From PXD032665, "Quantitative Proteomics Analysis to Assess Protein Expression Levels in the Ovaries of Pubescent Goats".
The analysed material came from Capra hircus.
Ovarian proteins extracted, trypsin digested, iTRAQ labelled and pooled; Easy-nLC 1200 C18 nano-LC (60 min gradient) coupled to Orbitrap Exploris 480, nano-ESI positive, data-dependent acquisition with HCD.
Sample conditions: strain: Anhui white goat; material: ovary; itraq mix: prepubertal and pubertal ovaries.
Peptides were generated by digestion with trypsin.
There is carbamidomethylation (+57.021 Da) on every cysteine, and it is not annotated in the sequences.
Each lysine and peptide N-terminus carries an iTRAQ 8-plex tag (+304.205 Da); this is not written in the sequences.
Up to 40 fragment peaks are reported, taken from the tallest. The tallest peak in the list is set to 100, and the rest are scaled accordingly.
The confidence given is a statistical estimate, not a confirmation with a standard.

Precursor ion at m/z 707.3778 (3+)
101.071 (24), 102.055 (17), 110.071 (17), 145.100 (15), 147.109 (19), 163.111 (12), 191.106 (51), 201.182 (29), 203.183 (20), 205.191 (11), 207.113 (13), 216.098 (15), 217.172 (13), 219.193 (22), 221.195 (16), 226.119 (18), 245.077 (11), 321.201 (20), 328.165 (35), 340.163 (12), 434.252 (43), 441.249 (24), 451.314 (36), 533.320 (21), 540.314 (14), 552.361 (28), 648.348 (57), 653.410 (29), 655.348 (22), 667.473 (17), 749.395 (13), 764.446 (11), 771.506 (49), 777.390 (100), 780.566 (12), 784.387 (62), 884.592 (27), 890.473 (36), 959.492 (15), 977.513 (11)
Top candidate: EVDELSQSFQTTK, 99%
Modified residues: only the fixed ones
Elemental formula: C78[13C]14H150N22[15N]2O32
Theoretical neutral mass: 2119.1258 Da
Explained intensity: 43%
Bonds covered: 9 of 12
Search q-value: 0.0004
Residues whose order the peaks leave open: Q7-Q10
Fragment ions: y1 at 451.314, y2 at 552.361, y3 at 653.410, b1 at 434.252, b2 at 533.320, b3 at 648.348, b4 at 777.390, b5 at 890.473, b6 at 977.513, y4-NH3 at 764.446, b6-H2O at 959.492, a4 at 749.395, immonium Q at 101.071, immonium E at 102.055